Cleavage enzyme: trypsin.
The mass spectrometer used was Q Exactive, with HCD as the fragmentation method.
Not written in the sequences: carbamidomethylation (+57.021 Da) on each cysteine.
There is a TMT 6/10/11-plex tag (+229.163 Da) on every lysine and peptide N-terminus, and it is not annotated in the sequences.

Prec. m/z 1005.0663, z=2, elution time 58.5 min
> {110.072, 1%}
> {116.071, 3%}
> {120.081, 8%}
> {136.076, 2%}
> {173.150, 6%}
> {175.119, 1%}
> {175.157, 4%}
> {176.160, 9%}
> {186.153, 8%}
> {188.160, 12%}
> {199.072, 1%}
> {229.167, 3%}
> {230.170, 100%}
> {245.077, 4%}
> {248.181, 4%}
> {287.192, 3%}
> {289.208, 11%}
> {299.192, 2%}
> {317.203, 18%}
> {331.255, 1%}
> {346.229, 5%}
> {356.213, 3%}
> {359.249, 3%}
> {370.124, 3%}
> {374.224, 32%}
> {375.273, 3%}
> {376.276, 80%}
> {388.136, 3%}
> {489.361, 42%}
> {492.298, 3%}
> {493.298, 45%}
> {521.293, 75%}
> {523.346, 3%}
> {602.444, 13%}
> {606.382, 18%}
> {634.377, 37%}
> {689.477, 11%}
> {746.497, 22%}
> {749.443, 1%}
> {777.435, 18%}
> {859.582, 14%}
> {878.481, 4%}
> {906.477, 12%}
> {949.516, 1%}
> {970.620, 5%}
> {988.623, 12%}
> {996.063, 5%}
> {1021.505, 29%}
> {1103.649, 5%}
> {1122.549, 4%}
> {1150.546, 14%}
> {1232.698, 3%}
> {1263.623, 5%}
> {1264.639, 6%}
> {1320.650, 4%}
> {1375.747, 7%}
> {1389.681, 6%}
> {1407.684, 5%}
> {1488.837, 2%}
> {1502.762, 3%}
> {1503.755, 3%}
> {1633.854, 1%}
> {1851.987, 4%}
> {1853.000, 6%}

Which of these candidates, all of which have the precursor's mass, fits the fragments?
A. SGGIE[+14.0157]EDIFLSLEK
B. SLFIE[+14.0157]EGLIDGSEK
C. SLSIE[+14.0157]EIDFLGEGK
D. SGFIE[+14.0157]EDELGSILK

D = SGFIE[+14.0157]EDELGSILK. Number of matched b and y ions: 4 for A, 3 for B, 3 for C and 23 for D.

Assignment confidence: 90%
Fragment matches:
mz,ion
376.276,y1
489.361,y2
602.444,y3
689.477,y4
746.497,y5
859.582,y6
988.623,y7
1103.649,y8
1232.698,y9
1375.747,y10
1488.837,y11
317.203,b1
374.224,b2
521.293,b3
634.377,b4
777.435,b5
906.477,b6
1021.505,b7
1150.546,b8
1263.623,b9
1320.650,b10
1407.684,b11
1633.854,b13
359.249,y1-NH3
970.620,y7-H2O
356.213,b2-H2O
1389.681,b11-H2O
1502.762,b12-H2O
289.208,a1
346.229,a2
493.298,a3
606.382,a4
749.443,a5
878.481,a6
1122.549,a8
996.063,parent-H2O^2+
245.077,ED internal
370.124,E[+14.0157]ED-H2O internal
388.136,E[+14.0157]ED internal
120.081,F immonium
230.170,cleaved tag
1503.755,b12-H2O 13C